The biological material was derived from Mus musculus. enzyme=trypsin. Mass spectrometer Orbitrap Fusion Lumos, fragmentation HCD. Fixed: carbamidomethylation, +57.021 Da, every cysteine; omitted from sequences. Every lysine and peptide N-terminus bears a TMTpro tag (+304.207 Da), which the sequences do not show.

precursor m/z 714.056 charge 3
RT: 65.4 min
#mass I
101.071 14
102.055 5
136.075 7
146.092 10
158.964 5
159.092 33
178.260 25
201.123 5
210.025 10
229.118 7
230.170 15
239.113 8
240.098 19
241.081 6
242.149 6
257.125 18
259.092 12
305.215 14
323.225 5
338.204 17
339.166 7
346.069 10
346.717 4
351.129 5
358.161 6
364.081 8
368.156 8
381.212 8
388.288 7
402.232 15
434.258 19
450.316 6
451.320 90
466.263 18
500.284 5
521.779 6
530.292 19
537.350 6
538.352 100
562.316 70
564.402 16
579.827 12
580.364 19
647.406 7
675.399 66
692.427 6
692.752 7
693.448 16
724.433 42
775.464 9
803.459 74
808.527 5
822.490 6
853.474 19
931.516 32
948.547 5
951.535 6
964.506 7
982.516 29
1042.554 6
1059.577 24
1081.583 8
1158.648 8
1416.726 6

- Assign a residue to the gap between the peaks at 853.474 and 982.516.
  Measured gap 129.042 versus residue mass 129.043: a match to glutamate (E).

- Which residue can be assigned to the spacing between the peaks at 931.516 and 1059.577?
  That is a gap of 128.061, so it matches glutamine (Q) (residue mass 128.059).

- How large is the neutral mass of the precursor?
  The value is 2139.146 Da, the product of (m/z − 1.00728) and 3.

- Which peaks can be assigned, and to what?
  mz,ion
101.071,imm. Q
102.055,imm. E
159.092,imm. W
201.123,int VE-CO
229.118,int VE
241.081,int EE-H2O
242.149,int QL
257.125,int QQ
259.092,int EE
305.215,intact tag
358.161,int VEE
434.258,b1
451.320,y1
538.352,y2
562.316,b2
647.406,a3
675.399,b3
724.433,y3
775.464,a4
803.459,b4
853.474,y4
931.516,b5
964.506,y5-H2O
982.516,y5
1042.554,b6-NH3
1059.577,b6
1081.583,y6
1158.648,b7
1416.726,b9

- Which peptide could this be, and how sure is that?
  EQLQQQVEEWSK (prob. 0.99)

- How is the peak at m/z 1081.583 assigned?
  Assignment for m/z 1081.583: y6, i.e. the last 6 residues (VEEWSK), charge 1+.

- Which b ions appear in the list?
  b1, b2, b3, b4, b5, b6, b7 and b9.

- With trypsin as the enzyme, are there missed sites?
  There are none.